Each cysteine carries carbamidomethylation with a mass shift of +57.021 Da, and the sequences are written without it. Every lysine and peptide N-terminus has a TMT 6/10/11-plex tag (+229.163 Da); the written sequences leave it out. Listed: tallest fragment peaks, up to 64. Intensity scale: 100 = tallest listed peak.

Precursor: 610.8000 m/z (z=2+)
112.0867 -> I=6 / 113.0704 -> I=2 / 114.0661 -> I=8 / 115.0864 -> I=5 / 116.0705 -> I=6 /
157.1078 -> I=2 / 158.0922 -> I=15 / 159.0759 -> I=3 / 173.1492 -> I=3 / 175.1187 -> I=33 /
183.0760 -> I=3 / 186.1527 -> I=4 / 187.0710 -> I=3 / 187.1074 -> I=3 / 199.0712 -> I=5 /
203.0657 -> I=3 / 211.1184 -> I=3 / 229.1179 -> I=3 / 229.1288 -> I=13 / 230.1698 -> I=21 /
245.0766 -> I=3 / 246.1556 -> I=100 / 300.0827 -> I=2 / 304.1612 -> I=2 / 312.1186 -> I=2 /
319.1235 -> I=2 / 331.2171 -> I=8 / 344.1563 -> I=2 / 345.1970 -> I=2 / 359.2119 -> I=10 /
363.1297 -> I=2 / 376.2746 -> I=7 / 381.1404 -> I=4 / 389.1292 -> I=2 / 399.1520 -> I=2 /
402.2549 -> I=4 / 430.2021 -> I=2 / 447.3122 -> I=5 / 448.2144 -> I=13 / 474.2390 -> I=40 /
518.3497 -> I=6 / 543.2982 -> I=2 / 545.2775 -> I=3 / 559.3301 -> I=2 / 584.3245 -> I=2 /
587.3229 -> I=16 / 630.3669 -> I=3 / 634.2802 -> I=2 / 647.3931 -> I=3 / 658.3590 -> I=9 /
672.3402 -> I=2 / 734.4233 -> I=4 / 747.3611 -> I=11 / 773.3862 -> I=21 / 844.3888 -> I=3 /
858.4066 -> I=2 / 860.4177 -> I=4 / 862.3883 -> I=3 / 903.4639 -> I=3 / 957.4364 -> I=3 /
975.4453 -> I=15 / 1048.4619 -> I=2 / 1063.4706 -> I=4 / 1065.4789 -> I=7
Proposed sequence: EDLADSDAR - 0.99
Molecular formula: C46[13C]4H82N13[15N]O21; Calculated mass: 1219.5883 Da; Error: -2.4 ppm; Explained intensity: 75%; Cleavages seen: 8 of 8; Protein: Annexin A1 (ANXA1, P04083); Protein's organism: Homo sapiens; Neutral mass: 1219.585 Da; Cleavage: one end was not made by the enzyme
Explained peaks:
246.1556	y2
474.2390	b2
175.1187	y1
230.1698	whole tag
773.3862	b5
587.3229	b3
975.4453	b7
158.0922	y1-NH3
448.2144	y4
229.1288	y2-NH3
747.3611	y7
359.2119	b1
658.3590	b4
331.2171	a1
112.0867	Imm-R-NH3
860.4177	b6
862.3883	y8
187.0710	int. AD
203.0657	int. DS
630.3669	a4
159.0759	int. AD-CO
957.4364	b7-H2O
229.1179	int. DL
559.3301	a3
344.1563	y3-NH3
157.1078	y1-H2O
389.1292	int. ADSD
430.2021	y4-H2O
634.2802	y6

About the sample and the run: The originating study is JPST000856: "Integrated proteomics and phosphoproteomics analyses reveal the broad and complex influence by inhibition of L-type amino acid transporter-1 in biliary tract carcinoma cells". The analysed material came from Homo sapiens. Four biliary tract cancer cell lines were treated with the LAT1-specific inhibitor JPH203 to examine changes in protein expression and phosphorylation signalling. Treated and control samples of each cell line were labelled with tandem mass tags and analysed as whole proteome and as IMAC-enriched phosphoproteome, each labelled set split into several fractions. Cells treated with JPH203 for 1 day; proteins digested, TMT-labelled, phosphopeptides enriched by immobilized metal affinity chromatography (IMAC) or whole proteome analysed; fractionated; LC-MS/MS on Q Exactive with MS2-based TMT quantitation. Experimental condition: strain: KKU-055; material: biliary tract cancer cells; extract: whole proteome. Enzyme: trypsin. Instrument | Q Exactive.